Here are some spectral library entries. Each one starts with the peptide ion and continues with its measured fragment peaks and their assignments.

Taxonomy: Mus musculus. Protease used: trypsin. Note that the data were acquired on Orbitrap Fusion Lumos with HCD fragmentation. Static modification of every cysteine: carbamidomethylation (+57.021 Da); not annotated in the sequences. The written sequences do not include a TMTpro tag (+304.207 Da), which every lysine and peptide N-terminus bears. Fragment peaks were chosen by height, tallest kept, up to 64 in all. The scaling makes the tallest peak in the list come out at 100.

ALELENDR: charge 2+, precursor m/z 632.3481
102.055 2 immonium E
112.087 3 immonium R-NH3
116.071 2
122.950 3
123.061 3
158.093 6 y1-NH3
175.119 57 y1
178.265 2
230.078 2 ND internal
230.171 12
232.177 2
243.134 4 LE internal
273.120 6 y2-NH3
290.146 4 y2
305.215 6 tag ion
348.257 4 a1
370.136 3
376.252 17 b1
387.163 9 y3-NH3
404.189 21 y3
419.258 6
451.321 2
489.336 11 b2
533.232 4 y4
590.385 3 a3
600.379 3
604.382 2
611.337 2
618.379 33 b3
623.343 3 precursor-H2O 2+
623.835 3 precursor-NH3 2+
629.292 2 y5-NH3
629.395 4
635.406 10
646.317 27 y5
703.470 2 a4
731.464 16 b4
775.360 6 y6
832.513 2 a5
845.543 4
860.506 14 b5
888.443 12 y7
932.452 4
933.454 4
935.459 3
959.480 6
974.552 3 b6
1016.503 4
1032.522 2
1034.526 14
1085.534 2
1086.529 5
1088.541 8
1089.555 20
1090.542 10
1091.547 11
1103.552 39
1105.561 20
1106.562 100
1132.551 3
1133.557 3
1134.559 7
1135.560 8
1137.565 3
How sure: almost certain

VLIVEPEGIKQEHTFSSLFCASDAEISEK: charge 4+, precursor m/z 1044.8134
104.107 7
149.131 8
149.140 10
149.150 18
149.160 10
149.169 7
178.256 11
178.266 7
230.170 17
305.215 13 tag ion
323.225 7
376.288 9 a1
388.288 6
404.283 38 b1
451.320 45 y1
517.367 25 b2
580.363 29 y2
630.451 37 b3
666.395 6
667.395 100 y3
694.748 15
722.094 7
728.097 17 b14 3+
729.519 24 b4
768.124 5
771.113 7
777.118 7 b15 3+
780.480 45 y4
800.128 10
806.128 13 b16 3+
814.426 5
823.135 20
829.137 22
835.475 7
844.039 5 b10 2+
844.537 6 b10 2+ M+1
858.563 47 b5
863.507 6
866.833 24
872.836 6 b18 3+
891.510 5 y5-H2O
908.068 10 b11 2+
909.522 21 y5
912.858 9
921.861 7 b19 3+
922.192 16 b19 3+ M+1
944.867 7
965.868 6
968.880 6
972.586 20 b12 2+
975.534 10
980.558 20 y6
999.213 6
1022.219 5
1041.115 7 b13 2+
1066.235 12 b23 3+
1084.658 7 b7
1086.617 5
1095.583 10 y7
1141.681 6 b8
1182.618 15 y8
1253.655 7 y9
1413.687 5 y10
1560.756 5 y11
How sure: almost certain

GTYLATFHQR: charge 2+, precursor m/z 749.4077
110.071 26 immonium H
120.080 5 immonium F
138.368 4
149.074 5
169.581 4
175.119 27 y1
175.174 5
178.259 57
188.019 5
210.025 9
230.170 22
234.256 5
246.349 5
266.125 10
273.816 4
286.151 5 y2-NH3
303.176 5 y2
305.214 18 tag ion
313.186 11
323.224 12
348.253 7
362.235 5 b1
388.285 9
404.281 7
415.943 5
423.210 14 y3-NH3
451.320 11
457.211 9
547.211 6
587.309 11 y4
626.348 9 b3
662.176 5
688.237 6
712.630 6
727.394 10
739.433 18 b4
740.395 12 precursor-H2O 2+
740.895 20 precursor-NH3 2+
759.393 7 y6
769.911 5
804.342 5
810.466 13 b5
872.474 8 y7
911.513 15 b6
996.718 6
1008.485 7
1035.529 13 y8
1039.525 6
1040.563 8 b7-H2O
1058.582 9 b7
1136.577 8 y9
1268.650 20
1297.651 7
1303.619 7
1322.662 7
1323.666 16
1325.671 15
1337.680 51
1339.685 24
1340.688 99
1341.692 100
1343.686 45
1368.688 7
1502.766 6
How sure: highly likely

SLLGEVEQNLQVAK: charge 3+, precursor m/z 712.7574
101.071 17 immonium Q
120.081 6
136.076 25
157.133 7
158.964 8
178.255 14
178.265 24
187.071 6
187.108 8
200.103 16
200.140 10
228.135 25
229.118 7
230.170 10
240.098 9
242.150 6
243.109 7
258.109 6
305.215 11 tag ion
315.167 9
323.198 9
332.204 8
348.256 8
354.141 8
356.192 6 QNL internal
357.709 78
366.714 56
375.719 8
388.287 6
392.247 6 b1
393.178 6
402.745 6
411.187 6
416.249 100
425.254 36
449.268 8
451.320 48 y1
452.276 11
489.283 15
505.333 12 b2
515.798 9
522.357 78 y2
524.802 67
562.353 31
618.416 32 b3
621.426 37 y3
637.850 11
645.389 9
663.401 32
675.438 15 b4
694.392 15
732.419 76
749.485 22 y4
750.432 77
776.483 6 a5
804.480 67 b5
821.503 6
831.491 17
849.503 50
903.550 42 b6
977.555 13
1032.591 30 b7
1048.597 30
1160.645 9 b8
How sure: almost certain